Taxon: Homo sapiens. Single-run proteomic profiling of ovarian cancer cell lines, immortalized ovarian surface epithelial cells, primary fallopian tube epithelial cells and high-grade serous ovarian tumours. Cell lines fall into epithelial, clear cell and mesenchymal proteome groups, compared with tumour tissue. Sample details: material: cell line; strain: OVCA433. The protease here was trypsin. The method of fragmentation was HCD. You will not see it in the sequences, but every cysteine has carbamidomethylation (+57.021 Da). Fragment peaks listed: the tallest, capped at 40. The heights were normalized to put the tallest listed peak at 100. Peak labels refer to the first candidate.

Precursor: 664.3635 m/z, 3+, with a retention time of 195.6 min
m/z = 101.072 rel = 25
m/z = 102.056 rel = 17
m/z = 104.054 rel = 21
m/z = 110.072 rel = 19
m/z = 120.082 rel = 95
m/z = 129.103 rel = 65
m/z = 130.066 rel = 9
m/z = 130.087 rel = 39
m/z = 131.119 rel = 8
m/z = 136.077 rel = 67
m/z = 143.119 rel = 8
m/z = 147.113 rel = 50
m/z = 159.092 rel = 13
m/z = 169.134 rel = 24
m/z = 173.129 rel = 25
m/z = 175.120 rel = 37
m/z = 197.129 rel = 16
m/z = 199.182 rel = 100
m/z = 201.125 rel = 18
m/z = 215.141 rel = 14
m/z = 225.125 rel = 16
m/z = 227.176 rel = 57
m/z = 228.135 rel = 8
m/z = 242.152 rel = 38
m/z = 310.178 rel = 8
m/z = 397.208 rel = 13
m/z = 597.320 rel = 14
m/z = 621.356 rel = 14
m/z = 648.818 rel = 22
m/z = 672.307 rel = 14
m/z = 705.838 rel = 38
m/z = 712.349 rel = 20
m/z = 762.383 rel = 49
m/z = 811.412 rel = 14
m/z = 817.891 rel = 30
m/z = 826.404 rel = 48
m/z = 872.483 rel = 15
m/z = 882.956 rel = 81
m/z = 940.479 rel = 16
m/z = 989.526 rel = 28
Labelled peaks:
ion	m/z
y1	147.113
y2	310.178
y3	397.208
y6	672.307
y11^2	648.818
y12^2	705.838
y13^2	762.383
y14^2	826.404
y15^2	882.956
b2	227.176
y1-H2O	129.103
y1-NH3	130.087
y14-NH3^2	817.891
a2	199.182
int. IN	228.135
int. LQ	242.152
immonium Q	101.072
immonium E	102.056
immonium M	104.054
immonium Y	136.077
Candidate: LLLQINPERELGSMSYK, 99%
Monoisotopic mass: 1990.0557 Da
Explained intensity: 65%
Backbone bonds with an ion: 9 of 16
Organism: Homo sapiens
Measured neutral mass: 1990.069 Da
Order not fixed by the main ion series: P7-L11, G12-M14